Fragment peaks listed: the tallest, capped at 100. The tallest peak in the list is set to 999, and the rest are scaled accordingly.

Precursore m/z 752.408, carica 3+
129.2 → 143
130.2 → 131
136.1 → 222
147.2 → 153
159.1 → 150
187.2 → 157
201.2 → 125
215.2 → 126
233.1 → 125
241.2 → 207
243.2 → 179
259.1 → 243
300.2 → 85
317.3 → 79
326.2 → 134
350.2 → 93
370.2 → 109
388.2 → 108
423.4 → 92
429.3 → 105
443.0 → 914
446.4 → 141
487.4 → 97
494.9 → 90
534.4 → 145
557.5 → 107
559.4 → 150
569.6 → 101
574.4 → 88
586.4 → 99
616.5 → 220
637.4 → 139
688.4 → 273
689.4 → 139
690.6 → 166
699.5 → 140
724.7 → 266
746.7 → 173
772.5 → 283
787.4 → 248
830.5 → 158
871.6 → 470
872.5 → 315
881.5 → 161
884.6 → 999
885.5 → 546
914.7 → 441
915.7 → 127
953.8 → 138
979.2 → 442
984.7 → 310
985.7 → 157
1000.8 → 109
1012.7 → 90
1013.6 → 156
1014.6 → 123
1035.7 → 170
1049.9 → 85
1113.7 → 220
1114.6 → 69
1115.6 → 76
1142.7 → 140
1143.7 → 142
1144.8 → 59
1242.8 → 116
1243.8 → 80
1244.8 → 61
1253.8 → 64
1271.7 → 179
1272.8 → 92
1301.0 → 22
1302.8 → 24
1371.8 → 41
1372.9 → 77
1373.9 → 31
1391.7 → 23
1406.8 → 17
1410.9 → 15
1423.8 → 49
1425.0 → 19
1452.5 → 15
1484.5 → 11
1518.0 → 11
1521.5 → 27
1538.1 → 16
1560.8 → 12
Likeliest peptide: YPLLVADVIEEEPVEIEGIK [confident, 99%]
Theoretical neutral mass: 2254.1984 Da
Intensity explained: 57%
Bonds covered: 14 of 19
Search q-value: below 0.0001
Neutral mass: 2254.202 Da
Residues whose order the peaks leave open: Y1-L4, A6-D7, G18-I19
Fragment annotation: 129.2 -> y1-H2O, 136.1 -> immonium Y, 147.2 -> y1, 233.1 -> a2, 243.2 -> b2-H2O or y2-NH3, 300.2 -> y3-NH3, 317.3 -> y3, 443.0 -> y8++, 446.4 -> y4, 487.4 -> b4, 557.5 -> b10++, 559.4 -> y5, 586.4 -> b5, 688.4 -> y6, 689.4 -> y6 isotope, 746.7 -> precursor-H2O+++, 772.5 -> b7, 787.4 -> y7, 871.6 -> b8, 872.5 -> b8 isotope, 884.6 -> y8, 885.5 -> y8 isotope, 984.7 -> b9, 985.7 -> b9 isotope, 1013.6 -> y9, 1014.6 -> y9 isotope, 1113.7 -> b10, 1114.6 -> b10 isotope, 1142.7 -> y10, 1242.8 -> b11, 1243.8 -> b11 isotope, 1253.8 -> y11-H2O, 1271.7 -> y11, 1272.8 -> y11 isotope, 1371.8 -> b12

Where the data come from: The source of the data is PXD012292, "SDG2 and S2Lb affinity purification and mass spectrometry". Biological source: Arabidopsis thaliana. Affinity purification-mass spectrometry was used to identify proteins interacting with the Arabidopsis histone H3K4 methyltransferase SDG2 and the COMPASS-like subunit S2Lb. Immunoprecipitates from myc-SDG2 and S2Lb-GFP expressing seedlings were compared with wild-type seedling controls across biological replicates. Conditions of this sample: material: seedlings; time: 10 days old. The digest was prepared with trypsin. Instrument of acquisition: Orbitrap Fusion. Fragment masses are of low resolution, good to about 0.5 m/z.